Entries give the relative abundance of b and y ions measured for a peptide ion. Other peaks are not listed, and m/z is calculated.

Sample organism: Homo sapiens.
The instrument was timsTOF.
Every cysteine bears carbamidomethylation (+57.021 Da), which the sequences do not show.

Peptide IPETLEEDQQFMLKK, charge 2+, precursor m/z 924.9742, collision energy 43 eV
1638.804/37 (y13+)
1183.548/71 (b10+)
683.361/94 (b6+)
554.318/94 (b5+)
275.208/100 (y2+)

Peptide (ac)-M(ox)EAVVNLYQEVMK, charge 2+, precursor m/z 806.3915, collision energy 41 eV
1422.730/40 (y12+)
1293.687/26 (y11+)
1235.561/19 (b10+)
1222.650/47 (y10+)
1123.582/58 (y9+)
1024.513/80 (y8+)
910.470/37 (y7+)
815.397/50 (b7+)
797.386/29 (y6+)
702.313/23 (b6+)
634.323/47 (y5+)
588.270/51 (b5+)
506.264/28 (y4+)
489.201/74 (b4+)
390.133/100 (b3+)
377.222/21 (y3+)
319.096/41 (b2+)
278.153/27 (y2+)

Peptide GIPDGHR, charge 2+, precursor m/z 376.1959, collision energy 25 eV
581.279/96 (y5+)
484.226/100 (y4+)
440.214/19 (b5+)
369.199/61 (y3+)
312.178/28 (y2+)

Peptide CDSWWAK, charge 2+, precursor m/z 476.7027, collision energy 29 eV
792.367/70 (y6+)
677.341/85 (y5+)
590.309/71 (y4+)
549.176/27 (b4+)
404.229/100 (y3+)
363.097/48 (b3+)
276.065/40 (b2+)
218.150/46 (y2+)

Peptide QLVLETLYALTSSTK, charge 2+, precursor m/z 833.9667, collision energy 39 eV
1538.868/23 (y14+)
1425.784/19 (y13+)
1326.715/20 (y12+)
1245.709/13 (b11+)
1213.631/28 (y11+)
1144.661/16 (b10+)
1084.589/28 (y10+)
1031.577/10 (b9+)
983.541/24 (y9+)
960.540/26 (b8+)
870.457/43 (y8+)
797.477/23 (b7+)
707.393/44 (y7+)
684.393/13 (b6+)
636.356/59 (y6+)
583.345/44 (b5+)
523.272/21 (y5+)
454.302/20 (b4+)
422.225/39 (y4+)
341.218/100 (b3+)
335.193/33 (y3+)
248.160/14 (y2+)
242.150/47 (b2+)

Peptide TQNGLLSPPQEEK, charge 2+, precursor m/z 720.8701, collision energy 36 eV
1211.627/49 (y11+)
1040.562/75 (y9+)
927.478/56 (y8+)
814.394/75 (y7+)
727.362/38 (y6+)
714.378/100 (b7+)
630.309/78 (y5+)
533.257/72 (y4+)
276.155/83 (y2+)

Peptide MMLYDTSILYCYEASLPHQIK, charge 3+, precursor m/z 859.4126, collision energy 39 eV
1621.804/10 (y13+)
1508.720/24 (y12+)
1345.657/20 (y11+)
1223.095/22 (y20++)
1185.626/16 (y10+)
1157.575/27 (y19++)
1101.033/63 (y18++)
1068.510/19 (b9+)
1022.563/25 (y9+)
1019.501/20 (y17++)
961.988/33 (y16++)
955.426/15 (b8+)
911.464/40 (y15++)
893.520/42 (y8+)
867.948/24 (y14++)
822.483/49 (y7+)
811.406/45 (y13++)
755.310/21 (b6+)
754.864/21 (y12++)
735.451/25 (y6+)
654.263/11 (b5+)
622.367/39 (y5+)
539.236/29 (b4+)
525.314/38 (y4+)
447.264/46 (y8++)
388.255/12 (y3+)
376.172/51 (b3+)
311.687/70 (y5++)
263.088/100 (b2+)
260.197/31 (y2+)

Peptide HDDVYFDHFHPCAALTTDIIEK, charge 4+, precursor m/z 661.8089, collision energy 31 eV
1313.533/18 (b10+)
1176.474/17 (b9+)
1089.520/26 (y18++)
1074.604/31 (y10+)
1071.952/20 (b18++)
1003.567/18 (y9+)
963.915/23 (b16++)
934.454/21 (y16++)
932.530/32 (y8+)
913.391/22 (b15++)
892.347/41 (b7+)
856.849/30 (b14++)
821.331/19 (b13++)
819.446/26 (y7+)
785.812/27 (b12++)
718.398/100 (y6+)
666.347/59 (y12++)
657.270/43 (b10++)
630.252/25 (b5+)
617.350/26 (y5+)
588.741/92 (b9++)
515.207/56 (b8++)
502.324/24 (y4+)
467.188/29 (b4+)
466.769/37 (y8++)
410.227/67 (y7++)
389.239/16 (y3+)
368.120/26 (b3+)
359.703/33 (y6++)
253.093/38 (b2+)

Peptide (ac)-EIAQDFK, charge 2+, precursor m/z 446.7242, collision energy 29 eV
721.388/14 (y6+)
608.304/100 (y5+)
537.267/39 (y4+)
409.208/29 (y3+)
294.181/32 (y2+)
285.145/13 (b2+)

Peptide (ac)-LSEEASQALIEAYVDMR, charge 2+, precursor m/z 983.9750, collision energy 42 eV
1395.694/41 (y12+)
1308.662/23 (y11+)
1284.632/24 (b12+)
1213.595/30 (b11+)
1180.603/15 (y10+)
1109.566/43 (y9+)
996.482/50 (y8+)
971.468/27 (b9+)
883.398/79 (y7+)
858.384/100 (b8+)
754.355/51 (y6+)
683.318/63 (y5+)
659.288/49 (b6+)
572.256/50 (b5+)
520.255/40 (y4+)
501.219/22 (b4+)
421.186/50 (y3+)
372.177/37 (b3+)
306.159/30 (y2+)

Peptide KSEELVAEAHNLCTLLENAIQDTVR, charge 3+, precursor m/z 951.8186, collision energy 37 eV
1363.177/27 (y24++)
1340.168/73 (b24++)
1271.695/21 (y11+)
1158.611/30 (y10+)
1049.023/76 (y18++)
1045.527/41 (y9+)
904.964/100 (b16++)
848.422/82 (b15++)
802.442/53 (y7+)
791.880/47 (b14++)
757.409/44 (b7+)
741.356/70 (b13++)
731.405/45 (y6+)
618.321/64 (y5+)
604.799/80 (b11++)

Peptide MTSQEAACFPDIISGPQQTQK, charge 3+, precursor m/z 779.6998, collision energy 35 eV
1551.682/13 (b14+)
1464.650/18 (b13+)
1351.566/21 (b12+)
1311.690/24 (y12+)
1238.482/13 (b11+)
1214.638/14 (y11+)
1099.611/21 (y10+)
1026.402/54 (b9+)
986.527/27 (y9+)
879.333/30 (b8+)
873.442/50 (y8+)
786.410/100 (y7+)
729.883/44 (y13++)
729.389/53 (y6+)
719.303/20 (b7+)
656.349/76 (y12++)
648.266/24 (b6+)
577.229/22 (b5+)
504.278/57 (y4+)
493.767/68 (y9++)
448.186/23 (b4+)
437.225/50 (y8++)
393.709/100 (y7++)
376.219/43 (y3+)
365.198/61 (y6++)

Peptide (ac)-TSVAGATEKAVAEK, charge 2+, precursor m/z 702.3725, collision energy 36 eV
1173.647/36 (y12+)
1074.579/29 (y11+)
1057.552/46 (b11+)
1003.542/47 (y10+)
958.484/24 (b10+)
946.520/100 (y9+)
630.309/48 (b7+)
529.262/48 (b6+)
517.298/46 (y5+)
446.261/60 (y4+)
347.193/74 (y3+)
276.155/37 (y2+)